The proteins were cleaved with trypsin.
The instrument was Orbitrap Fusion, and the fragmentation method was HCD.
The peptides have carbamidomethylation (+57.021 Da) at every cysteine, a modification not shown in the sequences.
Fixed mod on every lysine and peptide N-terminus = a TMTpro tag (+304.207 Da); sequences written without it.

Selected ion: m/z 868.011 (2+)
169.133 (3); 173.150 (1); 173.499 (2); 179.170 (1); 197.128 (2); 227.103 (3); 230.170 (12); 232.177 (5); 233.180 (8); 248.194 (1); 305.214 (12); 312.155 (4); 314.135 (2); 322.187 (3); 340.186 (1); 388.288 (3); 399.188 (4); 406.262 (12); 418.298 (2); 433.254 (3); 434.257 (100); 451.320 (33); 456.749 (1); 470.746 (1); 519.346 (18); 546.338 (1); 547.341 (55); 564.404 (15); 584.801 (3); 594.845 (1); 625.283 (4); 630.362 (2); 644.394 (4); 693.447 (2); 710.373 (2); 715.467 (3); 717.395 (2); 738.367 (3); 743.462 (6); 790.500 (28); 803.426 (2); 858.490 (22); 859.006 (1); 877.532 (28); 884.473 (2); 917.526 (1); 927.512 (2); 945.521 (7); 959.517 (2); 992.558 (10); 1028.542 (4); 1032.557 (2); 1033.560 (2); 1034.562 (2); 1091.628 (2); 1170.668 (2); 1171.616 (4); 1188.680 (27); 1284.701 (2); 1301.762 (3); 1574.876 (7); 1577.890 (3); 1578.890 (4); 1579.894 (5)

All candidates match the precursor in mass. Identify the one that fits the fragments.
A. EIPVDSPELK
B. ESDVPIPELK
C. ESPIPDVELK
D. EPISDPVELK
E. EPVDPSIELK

A
Matched b and y ions: 18 for A, 9 for B, 7 for C, 9 for D and 7 for E.

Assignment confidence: confident
Labelled peaks: 169.13 internal PV-CO, 197.13 internal PV, 227.10 internal PE, 305.21 intact tag, 312.16 internal PVD, 314.14 internal SPE, 340.19 internal PEL, 399.19 internal PVDS, 406.26 a1, 434.26 b1, 451.32 y1, 519.35 a2, 547.34 b2, 564.40 y2, 594.85 y8^2, 625.28 internal PVDSPE, 644.39 b3, 693.45 y3, 715.47 a4, 743.46 b4, 790.50 y4, 858.49 b5, 859.01 precursor-H2O^2, 877.53 y5, 917.53 a6, 927.51 b6-H2O, 945.52 b6, 992.56 y6, 1091.63 y7, 1170.67 y8-H2O, 1171.62 b8, 1188.68 y8, 1284.70 b9, 1301.76 y9